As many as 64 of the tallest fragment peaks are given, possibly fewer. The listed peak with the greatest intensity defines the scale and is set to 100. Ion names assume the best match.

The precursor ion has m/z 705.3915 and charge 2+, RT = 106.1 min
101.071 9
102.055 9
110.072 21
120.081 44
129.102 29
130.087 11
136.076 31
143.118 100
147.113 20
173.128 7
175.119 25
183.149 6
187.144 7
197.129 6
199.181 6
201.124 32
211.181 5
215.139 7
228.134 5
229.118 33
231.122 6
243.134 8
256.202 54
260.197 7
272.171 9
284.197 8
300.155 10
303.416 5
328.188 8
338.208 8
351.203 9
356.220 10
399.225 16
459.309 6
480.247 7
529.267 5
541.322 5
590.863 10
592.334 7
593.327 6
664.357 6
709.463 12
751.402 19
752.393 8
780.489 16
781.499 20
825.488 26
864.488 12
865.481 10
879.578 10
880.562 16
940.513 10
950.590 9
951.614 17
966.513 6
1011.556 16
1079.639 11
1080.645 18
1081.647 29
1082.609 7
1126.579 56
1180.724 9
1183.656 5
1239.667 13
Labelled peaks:
| m/z | ion |
|---|---|
| 143.118 | a1 |
| 1126.579 | y10 |
| 256.202 | a2 |
| 120.081 | F immonium |
| 229.118 | internal-ID |
| 201.124 | internal-LS |
| 129.102 | y1-H2O |
| 147.113 | y1 |
| 751.402 | y7 |
| 399.225 | b3 |
| 1011.556 | y9 |
| 1239.667 | y11 |
| 864.488 | y8 |
| 130.087 | y1-NH3 |
| 300.155 | internal-LEG |
| 102.055 | E immonium |
| 351.203 | y3 |
| 243.134 | internal-LE |
| 284.197 | b2 |
| 480.247 | y4 |
| 173.128 | internal-LS-CO |
| 215.139 | internal-LE-CO |
| 593.327 | y5 |
Rank 1: (+57.02)-IIDFLSALEGFK
Probability: 0.75
Observed mass: 1408.768 Da

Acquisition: The sample originates from Homo sapiens. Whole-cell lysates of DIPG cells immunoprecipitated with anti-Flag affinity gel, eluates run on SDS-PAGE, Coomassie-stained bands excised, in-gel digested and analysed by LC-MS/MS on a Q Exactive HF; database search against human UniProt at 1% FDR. Sample details: material: anti-Flag immunoprecipitate from whole-cell lysate; extract: Flag affinity pull-down, SDS-PAGE gel bands. The digesting enzyme was trypsin. Recorded with HCD fragmentation (instrument: Q Exactive HF).